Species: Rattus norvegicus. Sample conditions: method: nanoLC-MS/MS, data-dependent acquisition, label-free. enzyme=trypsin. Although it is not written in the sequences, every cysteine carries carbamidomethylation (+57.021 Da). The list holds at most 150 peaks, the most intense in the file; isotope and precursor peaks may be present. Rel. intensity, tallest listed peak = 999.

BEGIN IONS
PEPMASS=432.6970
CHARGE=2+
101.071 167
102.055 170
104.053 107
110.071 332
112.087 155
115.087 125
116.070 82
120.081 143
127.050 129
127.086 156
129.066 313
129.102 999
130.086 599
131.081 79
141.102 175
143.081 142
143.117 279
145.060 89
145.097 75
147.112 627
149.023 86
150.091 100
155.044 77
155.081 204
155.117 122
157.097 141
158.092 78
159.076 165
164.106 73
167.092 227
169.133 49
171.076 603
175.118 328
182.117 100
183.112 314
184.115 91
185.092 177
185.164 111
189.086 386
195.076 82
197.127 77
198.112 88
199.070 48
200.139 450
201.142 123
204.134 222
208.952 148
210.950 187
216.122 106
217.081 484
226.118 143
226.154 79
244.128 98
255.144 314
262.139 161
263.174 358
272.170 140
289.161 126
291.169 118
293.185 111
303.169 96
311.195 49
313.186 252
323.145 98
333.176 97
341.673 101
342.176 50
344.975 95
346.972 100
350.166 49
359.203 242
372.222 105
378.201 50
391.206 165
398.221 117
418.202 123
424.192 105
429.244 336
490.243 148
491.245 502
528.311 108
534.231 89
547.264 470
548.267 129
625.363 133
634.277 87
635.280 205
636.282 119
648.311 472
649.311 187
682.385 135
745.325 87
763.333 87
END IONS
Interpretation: TDTGMSPR (99%)
Formula: C33H57N11O14S
Calculated mass: 863.3807 Da
Precursor error: -1.5 ppm
From protein: Pro-epidermal growth factor (Egf, P07522)
Location: 617-624
Organism: Rattus norvegicus
Peptide ends: one end was not made by the enzyme
Order not fixed by the main ion series: none
Identified fragments: 175.12 y1, 272.17 y2, 359.20 y3, 490.24 y4, 547.26 y5, 648.31 y6, 763.33 y7, 217.08 b2, 158.09 y1-NH3, 255.14 y2-NH3, 745.33 y7-H2O, 199.07 b2-H2O, 189.09 a2, 104.05 immonium M, 112.09 immonium R-NH3, 548.27 y5 13C, 649.31 y6 13C